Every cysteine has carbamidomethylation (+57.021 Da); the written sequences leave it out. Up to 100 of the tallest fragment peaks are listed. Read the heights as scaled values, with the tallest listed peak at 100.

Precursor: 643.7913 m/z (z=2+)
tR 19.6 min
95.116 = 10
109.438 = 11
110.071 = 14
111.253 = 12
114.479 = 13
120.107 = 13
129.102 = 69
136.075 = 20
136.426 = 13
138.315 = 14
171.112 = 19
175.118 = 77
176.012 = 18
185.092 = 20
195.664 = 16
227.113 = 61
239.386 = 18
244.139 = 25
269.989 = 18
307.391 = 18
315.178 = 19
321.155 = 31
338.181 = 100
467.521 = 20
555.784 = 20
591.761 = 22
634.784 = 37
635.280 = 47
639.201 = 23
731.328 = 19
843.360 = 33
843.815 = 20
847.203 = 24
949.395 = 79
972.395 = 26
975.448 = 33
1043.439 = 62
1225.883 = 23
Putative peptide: SRAEAESW[Dioxidation]YR, 0.90
Modified residues: dioxidation on W8
Molecular formula: C54H79N17O20
Error: -0.5 ppm
Cleavages seen: 6 of 9
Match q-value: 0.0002
Residues whose order the peaks leave open: S1-R2, A5-S7
Ion assignments: 136.075 (imm. Y) | 175.118 (y1) | 227.113 (b2-NH3) | 244.139 (b2) | 315.178 (b3) | 321.155 (y2-NH3) | 338.181 (y2) | 591.761 (y9-NH3 2+) | 634.784 (precursor-H2O 2+) | 635.280 (precursor-NH3 2+) | 731.328 (b7) | 843.360 (y6) | 949.395 (b8) | 972.395 (y7) | 1043.439 (y8)

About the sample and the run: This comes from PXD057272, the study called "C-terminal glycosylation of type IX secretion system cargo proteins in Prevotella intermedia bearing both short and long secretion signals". Organism(s): Prevotella intermedia ATCC 25611 = DSM 20706. Proteolysis was carried out with trypsin. What were the spectra measured on? Orbitrap Fusion Lumos.